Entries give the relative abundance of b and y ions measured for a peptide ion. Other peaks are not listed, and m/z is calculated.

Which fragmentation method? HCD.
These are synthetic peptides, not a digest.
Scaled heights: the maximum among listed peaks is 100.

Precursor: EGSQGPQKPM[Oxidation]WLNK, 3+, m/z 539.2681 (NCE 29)
ion at 147.113, 9 [y1]; ion at 187.071, 6 [b2]; ion at 261.156, 13 [y2]; ion at 374.240, 2 [y3]; ion at 402.707, 8 [y6²⁺];
ion at 466.755, 17 [y7²⁺]; ion at 530.784, 6 [y8²⁺]; ion at 560.319, 7 [y4]; ion at 579.310, 46 [y9²⁺]; ion at 607.821, 100 [y10²⁺];
ion at 671.850, 5 [y11²⁺]; ion at 715.366, 2 [y12²⁺]; ion at 743.877, 10 [y13²⁺]; ion at 804.407, 31 [y6]; ion at 932.502, 8 [y7];
ion at 1060.561, 1 [y8]

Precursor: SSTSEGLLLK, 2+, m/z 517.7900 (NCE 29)
ion at 147.113, 29 [y1]; ion at 175.071, 37 [b2]; ion at 260.197, 27 [y2]; ion at 363.151, 1 [b4]; ion at 373.281, 22 [y3];
ion at 380.234, 7 [y7²⁺]; ion at 430.758, 8 [y8²⁺]; ion at 486.365, 2 [y4]; ion at 543.386, 47 [y5]; ion at 672.429, 47 [y6];
ion at 759.461, 100 [y7]; ion at 860.509, 80 [y8]; ion at 947.541, 8 [y9]

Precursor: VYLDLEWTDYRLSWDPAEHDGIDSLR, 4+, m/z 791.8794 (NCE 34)
ion at 175.119, 23 [y1]; ion at 263.139, 55 [b2]; ion at 375.235, 23 [y3]; ion at 456.730, 24 [y8²⁺]; ion at 490.262, 5 [y4];
ion at 491.250, 8 [b4]; ion at 556.770, 7 [y10²⁺]; ion at 604.334, 4 [b5]; ion at 605.297, 100 [y11²⁺]; ion at 660.367, 32 [y6];
ion at 662.810, 5 [y12²⁺]; ion at 677.329, 7 [y17³⁺]; ion at 749.354, 9 [y19³⁺]; ion at 775.394, 22 [y7]; ion at 811.380, 9 [y20³⁺];
ion at 854.395, 10 [y21³⁺]; ion at 854.724, 12 [b21³⁺]; ion at 892.419, 11 [b22³⁺]; ion at 912.453, 19 [y8]; ion at 930.432, 12 [y23³⁺];
ion at 930.761, 19 [b23³⁺]; ion at 968.126, 5 [y24³⁺]; ion at 1015.490, 12 [y17²⁺]; ion at 1041.496, 8 [y9]; ion at 1062.507, 12 [b17²⁺];
ion at 1073.003, 6 [y18²⁺]; ion at 1112.533, 5 [y10]; ion at 1123.527, 12 [y19²⁺]; ion at 1209.586, 15 [y11]; ion at 1216.567, 12 [y20²⁺];
ion at 1281.582, 7 [b21²⁺]

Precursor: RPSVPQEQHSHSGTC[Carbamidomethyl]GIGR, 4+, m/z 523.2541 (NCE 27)
ion at 232.140, 18 [y2]; ion at 269.161, 14 [b5²⁺]; ion at 281.642, 28 [y5²⁺]; ion at 332.166, 17 [y6²⁺]; ion at 333.190, 15 [b6²⁺];
ion at 341.193, 11 [b3]; ion at 345.224, 9 [y3]; ion at 390.181, 12 [y11³⁺]; ion at 397.711, 15 [b7²⁺]; ion at 402.246, 72 [y4];
ion at 404.193, 15 [y8²⁺]; ion at 428.546, 12 [b11³⁺]; ion at 432.867, 22 [y12³⁺]; ion at 440.262, 100 [b4]; ion at 457.557, 19 [b12³⁺];
ion at 475.881, 16 [y13³⁺]; ion at 476.564, 26 [b13³⁺]; ion at 510.247, 49 [b14³⁺]; ion at 516.238, 27 [y10²⁺]; ion at 530.270, 14 [b9²⁺];
ion at 550.918, 86 [y15³⁺]; ion at 562.277, 57 [y5]; ion at 563.590, 13 [b15³⁺]; ion at 582.597, 16 [b16³⁺]; ion at 584.767, 56 [y11²⁺];
ion at 639.299, 11 [b18³⁺]; ion at 642.316, 46 [b11²⁺]; ion at 645.303, 12 [y18³⁺]; ion at 648.797, 11 [y12²⁺]; ion at 663.324, 23 [y6];
ion at 665.373, 25 [b6]; ion at 713.318, 52 [y13²⁺]; ion at 714.342, 17 [b13²⁺]; ion at 720.346, 19 [y7]; ion at 764.866, 17 [b14²⁺];
ion at 794.416, 16 [b7]; ion at 807.378, 10 [y8]; ion at 825.874, 18 [y15²⁺]; ion at 922.474, 10 [b8]

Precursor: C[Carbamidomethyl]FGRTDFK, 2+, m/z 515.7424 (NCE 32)
ion at 147.113, 27 [y1]; ion at 294.181, 57 [y2]; ion at 308.106, 3 [b2]; ion at 362.193, 1 [y6²⁺]; ion at 369.155, 2 [b6²⁺];
ion at 409.208, 4 [y3]; ion at 435.727, 2 [y7²⁺]; ion at 510.256, 2 [y4]; ion at 521.229, 3 [b4]; ion at 622.277, 1 [b5];
ion at 723.378, 20 [y6]; ion at 737.304, 100 [b6]; ion at 870.447, 6 [y7]; ion at 884.372, 10 [b7]

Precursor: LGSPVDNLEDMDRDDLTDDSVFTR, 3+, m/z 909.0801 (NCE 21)
ion at 171.113, 27 [b2]; ion at 175.119, 12 [y1]; ion at 258.145, 44 [b3]; ion at 454.266, 19 [b5]; ion at 569.293, 22 [b6];
ion at 609.336, 12 [y5]; ion at 720.342, 40 [y12²⁺]; ion at 724.362, 22 [y6]; ion at 836.860, 11 [b15²⁺]; ion at 839.389, 15 [y7];
ion at 843.375, 37 [y14²⁺]; ion at 893.402, 17 [b16²⁺]; ion at 900.889, 43 [y15²⁺]; ion at 925.463, 11 [b9]; ion at 940.437, 33 [y8];
ion at 943.925, 11 [b17²⁺]; ion at 965.410, 57 [y16²⁺]; ion at 1021.952, 38 [y17²⁺]; ion at 1040.490, 10 [b10]; ion at 1053.521, 11 [y9];
ion at 1058.952, 7 [b19²⁺]; ion at 1078.974, 40 [y18²⁺]; ion at 1136.487, 100 [y19²⁺]; ion at 1168.548, 9 [y10]; ion at 1186.021, 24 [y20²⁺];
ion at 1234.548, 95 [y21²⁺]; ion at 1306.574, 28 [y23²⁺]

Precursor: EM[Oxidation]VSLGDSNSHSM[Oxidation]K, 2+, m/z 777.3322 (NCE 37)
ion at 147.113, 11 [y1]; ion at 277.085, 100 [b2]; ion at 294.148, 17 [y2]; ion at 376.154, 13 [b3]; ion at 381.180, 35 [y3];
ion at 518.239, 14 [y4]; ion at 605.271, 13 [y5]; ion at 806.346, 18 [y7]; ion at 978.395, 56 [y9]; ion at 1178.511, 25 [y11]

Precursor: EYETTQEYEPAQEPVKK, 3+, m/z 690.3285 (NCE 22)
ion at 147.113, 4 [y1]; ion at 275.208, 2 [y2]; ion at 293.113, 16 [b2]; ion at 300.689, 1 [y5²⁺]; ion at 400.237, 1 [y7²⁺];
ion at 422.156, 6 [b3]; ion at 448.764, 50 [y8²⁺]; ion at 471.329, 7 [y4]; ion at 513.285, 11 [y9²⁺]; ion at 523.203, 1 [b4];
ion at 594.817, 27 [y10²⁺]; ion at 600.372, 3 [y5]; ion at 659.338, 39 [y11²⁺]; ion at 723.367, 59 [y12²⁺]; ion at 728.430, 3 [y6];
ion at 752.310, 4 [b6]; ion at 773.891, 86 [y13²⁺]; ion at 824.415, 100 [y14²⁺]; ion at 881.352, 4 [b7]; ion at 888.936, 61 [y15²⁺];
ion at 896.520, 20 [y8]; ion at 970.468, 4 [y16²⁺]; ion at 1025.563, 2 [y9]; ion at 1188.626, 2 [y10]; ion at 1317.668, 1 [y11]

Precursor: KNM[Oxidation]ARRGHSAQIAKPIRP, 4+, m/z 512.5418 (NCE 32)
ion at 116.071, 3 [y1]; ion at 241.658, 23 [y4²⁺]; ion at 305.705, 6 [y5²⁺]; ion at 385.256, 7 [y3]; ion at 397.766, 2 [y7²⁺];
ion at 418.548, 20 [b11³⁺]; ion at 456.242, 5 [b12³⁺]; ion at 479.921, 2 [b13³⁺]; ion at 482.309, 100 [y4]; ion at 563.288, 5 [b10²⁺];
ion at 610.404, 21 [y5]; ion at 617.319, 5 [b5]; ion at 627.318, 36 [b11²⁺]; ion at 637.870, 11 [y12²⁺]; ion at 681.441, 13 [y6];
ion at 683.860, 20 [b12²⁺]; ion at 719.378, 38 [b13²⁺]; ion at 783.426, 6 [b14²⁺]; ion at 794.525, 3 [y7]

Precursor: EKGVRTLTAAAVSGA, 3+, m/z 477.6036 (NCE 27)
ion at 147.076, 41 [y2]; ion at 234.108, 30 [y3]; ion at 258.145, 3 [b2]; ion at 315.166, 3 [b3]; ion at 478.780, 5 [b9²⁺];
ion at 514.298, 36 [b10²⁺]; ion at 549.817, 100 [b11²⁺]; ion at 599.351, 53 [b12²⁺]; ion at 642.867, 13 [b13²⁺]; ion at 671.378, 4 [b14²⁺];
ion at 956.552, 2 [b9]; ion at 1027.589, 4 [b10]; ion at 1098.627, 16 [b11]

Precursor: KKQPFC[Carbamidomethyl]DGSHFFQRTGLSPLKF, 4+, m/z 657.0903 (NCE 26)
ion at 129.102, 100 [b2²⁺]; ion at 166.086, 53 [y1]; ion at 257.197, 5 [b2]; ion at 294.181, 12 [y2]; ion at 385.256, 9 [b3];
ion at 574.642, 10 [y15³⁺]; ion at 593.277, 9 [b10²⁺]; ion at 647.369, 6 [y11²⁺]; ion at 708.014, 17 [b18³⁺]; ion at 715.351, 6 [y18³⁺];
ion at 720.904, 5 [y12²⁺]; ion at 740.365, 10 [b19³⁺]; ion at 747.702, 19 [y19³⁺]; ion at 778.060, 54 [b20³⁺]; ion at 790.388, 9 [y20³⁺];
ion at 833.086, 11 [y21³⁺]; ion at 861.460, 5 [y15²⁺]; ion at 904.435, 5 [b7]; ion at 1061.518, 4 [b18²⁺]

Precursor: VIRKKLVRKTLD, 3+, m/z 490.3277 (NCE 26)
ion at 134.045, 42 [y1]; ion at 313.229, 68 [b5²⁺]; ion at 369.261, 15 [b3]; ion at 369.771, 49 [b6²⁺]; ion at 419.305, 19 [b7²⁺];
ion at 422.766, 24 [y7²⁺]; ion at 486.814, 18 [y8²⁺]; ion at 497.356, 32 [b4]; ion at 561.403, 50 [b9²⁺]; ion at 611.927, 30 [b10²⁺];
ion at 625.451, 24 [b5]; ion at 628.912, 20 [y10²⁺]; ion at 632.373, 18 [y5]; ion at 668.469, 100 [b11²⁺]; ion at 685.454, 37 [y11²⁺];
ion at 731.441, 38 [y6]; ion at 844.525, 25 [y7]